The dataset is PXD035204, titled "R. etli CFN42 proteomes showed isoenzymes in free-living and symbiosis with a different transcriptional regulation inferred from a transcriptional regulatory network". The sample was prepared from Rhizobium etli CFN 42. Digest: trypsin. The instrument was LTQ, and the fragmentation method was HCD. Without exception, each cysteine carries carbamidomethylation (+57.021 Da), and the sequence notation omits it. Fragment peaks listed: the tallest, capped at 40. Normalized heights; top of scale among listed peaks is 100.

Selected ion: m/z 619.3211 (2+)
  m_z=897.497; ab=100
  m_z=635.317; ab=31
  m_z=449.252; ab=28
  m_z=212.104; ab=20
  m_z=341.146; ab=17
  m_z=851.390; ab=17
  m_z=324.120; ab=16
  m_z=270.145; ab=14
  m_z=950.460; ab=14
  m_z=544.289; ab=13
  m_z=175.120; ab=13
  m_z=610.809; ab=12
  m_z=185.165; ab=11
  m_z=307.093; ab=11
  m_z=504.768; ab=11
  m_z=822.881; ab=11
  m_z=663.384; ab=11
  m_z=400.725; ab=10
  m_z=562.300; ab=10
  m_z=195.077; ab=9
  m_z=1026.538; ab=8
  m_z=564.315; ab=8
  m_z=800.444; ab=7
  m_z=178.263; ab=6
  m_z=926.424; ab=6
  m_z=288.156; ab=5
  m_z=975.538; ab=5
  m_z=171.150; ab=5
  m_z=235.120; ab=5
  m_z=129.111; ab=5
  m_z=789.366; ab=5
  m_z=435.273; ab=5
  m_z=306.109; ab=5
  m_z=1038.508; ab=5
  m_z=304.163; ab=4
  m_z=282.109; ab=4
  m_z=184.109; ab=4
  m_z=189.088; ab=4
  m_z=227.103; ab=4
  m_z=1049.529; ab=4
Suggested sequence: NPEPHVEFLR (confident)
Modifications: none
Elemental formula: C56H84N16O16
Calculated monoisotopic mass: 1236.6251 Da
Precursor error: +2.0 ppm
Share of listed intensity explained: 62%
Cleavages seen: 8 of 9
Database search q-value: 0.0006
Protein's organism: Rhizobium etli
Precursor neutral mass: 1236.628 Da
Assignments: 175.120 (y1), 435.273 (y3), 564.315 (y4), 663.384 (y5), 800.444 (y6), 400.725 (y6^2), 897.497 (y7), 449.252 (y7^2), 1026.538 (y8), 562.300 (y9^2), 212.104 (b2), 341.146 (b3), 504.768 (y8-H2O^2), 195.077 (b2-NH3), 324.120 (b3-NH3), 184.109 (a2), 610.809 (parent-NH3^2), 227.103 (PE internal), 235.120 (PH internal)